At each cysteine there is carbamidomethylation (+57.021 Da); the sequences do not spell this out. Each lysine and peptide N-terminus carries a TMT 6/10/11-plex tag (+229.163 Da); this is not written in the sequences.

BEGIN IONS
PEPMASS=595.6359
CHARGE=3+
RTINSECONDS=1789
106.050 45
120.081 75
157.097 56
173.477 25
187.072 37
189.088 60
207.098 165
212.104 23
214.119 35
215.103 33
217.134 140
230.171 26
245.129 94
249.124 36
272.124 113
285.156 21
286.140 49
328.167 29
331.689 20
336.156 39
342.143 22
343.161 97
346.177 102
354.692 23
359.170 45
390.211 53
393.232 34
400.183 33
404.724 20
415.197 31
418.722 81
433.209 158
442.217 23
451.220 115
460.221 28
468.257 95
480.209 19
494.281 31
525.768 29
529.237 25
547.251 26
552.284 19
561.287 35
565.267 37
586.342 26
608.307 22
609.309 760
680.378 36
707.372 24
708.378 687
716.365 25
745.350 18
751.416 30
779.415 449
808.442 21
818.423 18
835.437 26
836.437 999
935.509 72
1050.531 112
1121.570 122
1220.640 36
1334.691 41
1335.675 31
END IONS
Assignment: YTDVAGVDAVNPFTS, probability 0.99
Mass error: +1.5 ppm | Share of listed intensity explained: 88%
Assignments: b6 836.437 | b3 609.309 | b4 708.378 | b5 779.415 | y2 207.098 | y4-H2O 433.209 | internal PF-CO 217.134 | b9 1121.570 | y4 451.220 | internal GVD 272.124 | b8 1050.531 | internal PFT 346.177 | internal DVAG 343.161 | internal PF 245.129 | imm F 120.081 | b7 935.509 | y2-H2O 189.088 | internal GV 157.097 | internal DVA 286.140 | y1 106.050 | internal NPF 359.170 | b11 1334.691 | y3-H2O 336.156 | y5 565.267 | internal DA 187.072 | internal FT 249.124 | a4 680.378 | b10 1220.640 | internal VN 214.119 | b1 393.232 | internal DAVN 400.183 | internal DV 215.103 | b2 494.281 | a5 751.416 | internal PFT-H2O 328.167 | internal NPFT 460.221 | y5-H2O 547.251 | cleaved tag 230.171 | internal NP 212.104 | a6 808.442 | internal AVN 285.156 | b6-H2O 818.423

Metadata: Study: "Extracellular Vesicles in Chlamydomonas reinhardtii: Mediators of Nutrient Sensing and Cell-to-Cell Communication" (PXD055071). The material is from Chlamydomonas reinhardtii. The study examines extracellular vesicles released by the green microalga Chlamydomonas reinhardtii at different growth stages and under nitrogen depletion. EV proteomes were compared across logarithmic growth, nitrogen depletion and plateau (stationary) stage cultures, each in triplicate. The sample: material: extracellular vesicles from culture medium. Proteins were subjected to digestion with trypsin. Mass spectrometer: Orbitrap Fusion. Fragmentation method: HCD.